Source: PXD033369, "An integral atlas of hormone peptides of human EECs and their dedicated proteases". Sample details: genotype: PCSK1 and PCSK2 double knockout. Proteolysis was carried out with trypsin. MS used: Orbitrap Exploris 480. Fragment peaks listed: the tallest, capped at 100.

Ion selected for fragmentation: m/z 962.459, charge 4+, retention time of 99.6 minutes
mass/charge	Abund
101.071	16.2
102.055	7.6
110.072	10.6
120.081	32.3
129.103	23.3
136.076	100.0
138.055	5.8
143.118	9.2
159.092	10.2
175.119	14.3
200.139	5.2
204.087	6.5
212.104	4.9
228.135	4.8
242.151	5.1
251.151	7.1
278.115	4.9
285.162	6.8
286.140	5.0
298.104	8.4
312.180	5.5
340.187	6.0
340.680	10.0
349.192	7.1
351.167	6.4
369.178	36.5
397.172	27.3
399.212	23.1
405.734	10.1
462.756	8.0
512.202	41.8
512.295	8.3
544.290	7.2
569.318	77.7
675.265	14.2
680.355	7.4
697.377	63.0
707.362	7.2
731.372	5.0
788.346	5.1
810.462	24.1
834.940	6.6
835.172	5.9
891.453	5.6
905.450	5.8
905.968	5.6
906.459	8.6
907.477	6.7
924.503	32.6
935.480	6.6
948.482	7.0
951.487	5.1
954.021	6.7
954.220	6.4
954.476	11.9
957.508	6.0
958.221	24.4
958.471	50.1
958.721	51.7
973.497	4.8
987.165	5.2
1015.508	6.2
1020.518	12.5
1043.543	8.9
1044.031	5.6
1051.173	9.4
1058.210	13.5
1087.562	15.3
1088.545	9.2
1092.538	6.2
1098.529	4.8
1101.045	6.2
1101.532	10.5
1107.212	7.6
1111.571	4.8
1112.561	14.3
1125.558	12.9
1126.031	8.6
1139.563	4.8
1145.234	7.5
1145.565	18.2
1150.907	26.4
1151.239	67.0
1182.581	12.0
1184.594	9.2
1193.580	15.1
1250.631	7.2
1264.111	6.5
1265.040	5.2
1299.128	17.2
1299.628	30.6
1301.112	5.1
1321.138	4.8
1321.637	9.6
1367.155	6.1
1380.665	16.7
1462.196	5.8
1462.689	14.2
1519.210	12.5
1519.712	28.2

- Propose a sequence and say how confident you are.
  [-17.0265]-QDAVDYLTWTFLYRRMTQNPNYYNLQGISHR (prob. 0.99)

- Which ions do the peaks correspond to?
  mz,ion
136.076,Y immonium
569.318,y5
1151.239,y27^3+i
697.377,y6
958.721,precursor-NH3^4+2i
958.471,precursor-NH3^4+i
512.202,b5
369.178,a4
924.503,y8
120.081,F immonium
1299.628,b21^2+i
1519.712,b24^2+i
397.172,b4
1150.907,y27^3
958.221,precursor-NH3^4
810.462,y7
399.212,y3
1299.128,b21^2
1380.665,b22^2
101.071,Q immonium
1087.562,y9
1193.580,b19^2
175.119,y1
1112.561,y26^3
675.265,b6
1462.689,b23^2+i
1058.210,y25^3
1020.518,y24^3
1519.210,b24^2
110.072,H immonium
159.092,W immonium
405.734,y7^2
340.680,y6-NH3^2
298.104,b3
512.295,y4
462.756,y8^2
680.355,y6-NH3
1250.631,y10
544.290,y9^2
349.192,y6^2
285.162,y5^2
907.477,y8-NH3
340.187,y6-H2O^2
1462.196,b23^2
312.180,y2
200.139,internal NL-CO
242.151,internal LQ
788.346,b7
286.140,internal DAV
731.372,y12^2
212.104,internal NP
278.115,internal NY
228.135,internal NL

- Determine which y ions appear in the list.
  y1, y2, y3, y4, y5, y6, y7, y8, y9, y10, y12, y24, y25, y26 and y27.

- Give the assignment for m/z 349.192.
  m/z 349.192 = y6^2; the last 6 residues (QGISHR), charge 2+.

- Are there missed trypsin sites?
  The sequence shows 2: after R14 and R15.

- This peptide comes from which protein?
  U5 small nuclear ribonucleoprotein 200 kDa helicase (SNRNP200, O75643), residues 1749 to 1779.